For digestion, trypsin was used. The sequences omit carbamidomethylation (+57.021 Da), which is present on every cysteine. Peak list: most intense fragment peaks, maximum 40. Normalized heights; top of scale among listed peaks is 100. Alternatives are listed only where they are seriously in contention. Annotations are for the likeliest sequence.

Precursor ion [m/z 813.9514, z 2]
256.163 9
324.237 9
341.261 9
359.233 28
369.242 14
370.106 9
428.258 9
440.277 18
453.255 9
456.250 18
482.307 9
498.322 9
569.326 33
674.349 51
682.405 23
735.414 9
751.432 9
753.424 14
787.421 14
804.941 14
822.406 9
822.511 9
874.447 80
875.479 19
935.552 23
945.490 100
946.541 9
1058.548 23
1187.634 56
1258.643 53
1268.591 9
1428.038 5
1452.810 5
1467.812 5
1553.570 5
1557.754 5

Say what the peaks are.
* 256.163 = b(3)
* 359.233 = y(3)
* 369.242 = b(4)
* 440.277 = b(5)
* 456.250 = y(4)-H2O
* 569.326 = b(6)
* 674.349 = y(6)
* 682.405 = b(7)
* 787.421 = y(7)
* 804.941 = p-H2O++
* 874.447 = y(8)
* 935.552 = b(10)-H2O
* 945.490 = y(9)
* 1187.634 = y(11)
* 1258.643 = y(12)
* 1452.810 = b(15)
* 1467.812 = y(14)-NH3

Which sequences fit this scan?
AALLAELASLEADALR
Posterior probability: 0.99

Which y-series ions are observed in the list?
y3, y6, y7, y8, y9, y11 and y12.

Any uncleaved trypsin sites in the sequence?
The peptide contains none.

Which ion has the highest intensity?
m/z 945.490 is assigned as y(9), that is, the last 9 residues (ASLEADALR), charge 1+.

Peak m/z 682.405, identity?
m/z 682.405 corresponds to b(7), i.e. the first 7 residues (AALLAEL), charge 1+.